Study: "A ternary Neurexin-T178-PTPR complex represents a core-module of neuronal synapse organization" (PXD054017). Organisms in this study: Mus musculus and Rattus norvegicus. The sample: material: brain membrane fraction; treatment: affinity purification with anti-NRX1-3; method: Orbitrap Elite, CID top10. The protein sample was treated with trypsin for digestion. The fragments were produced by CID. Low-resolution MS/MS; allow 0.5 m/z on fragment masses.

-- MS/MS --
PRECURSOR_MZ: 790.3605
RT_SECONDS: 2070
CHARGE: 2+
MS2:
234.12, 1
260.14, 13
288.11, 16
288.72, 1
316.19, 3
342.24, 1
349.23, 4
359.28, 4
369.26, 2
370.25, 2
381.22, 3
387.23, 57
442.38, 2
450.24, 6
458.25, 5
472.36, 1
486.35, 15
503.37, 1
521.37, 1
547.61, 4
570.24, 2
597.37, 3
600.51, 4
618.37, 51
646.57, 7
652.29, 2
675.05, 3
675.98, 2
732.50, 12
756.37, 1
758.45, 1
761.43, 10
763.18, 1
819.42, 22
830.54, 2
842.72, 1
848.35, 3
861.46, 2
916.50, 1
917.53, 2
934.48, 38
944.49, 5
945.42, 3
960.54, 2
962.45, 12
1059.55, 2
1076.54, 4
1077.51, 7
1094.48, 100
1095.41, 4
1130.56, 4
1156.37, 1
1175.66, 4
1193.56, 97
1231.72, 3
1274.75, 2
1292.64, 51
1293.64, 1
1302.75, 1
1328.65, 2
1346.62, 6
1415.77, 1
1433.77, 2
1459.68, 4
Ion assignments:
349.23 → y3
450.24 → y4
618.37 → y6
732.50 → y7
819.42 → y8
934.48 → y9
1094.48 → y10
1193.56 → y11
597.37 → y11 2+
1292.64 → y12
288.11 → b2
387.23 → b3
486.35 → b4
761.43 → b6
848.35 → b7
962.45 → b8
1059.55 → b9
1130.56 → b10
1231.72 → b11
1346.62 → b12
1433.77 → b13
917.53 → y9-NH3
1076.54 → y10-H2O
1077.51 → y10-NH3
1175.66 → y11-H2O
369.26 → b3-H2O
944.49 → b8-H2O
1328.65 → b12-H2O
260.14 → a2
359.28 → a3
458.25 → a4
1095.41 → y10 isotope
1293.64 → y12 isotope
Top candidate: C(+71.04)LVVC(+57.02)DSNPATDSK
Certainty: 0.75
Alternative assignments: other - 0.25
Neutral mass: 1578.706 Da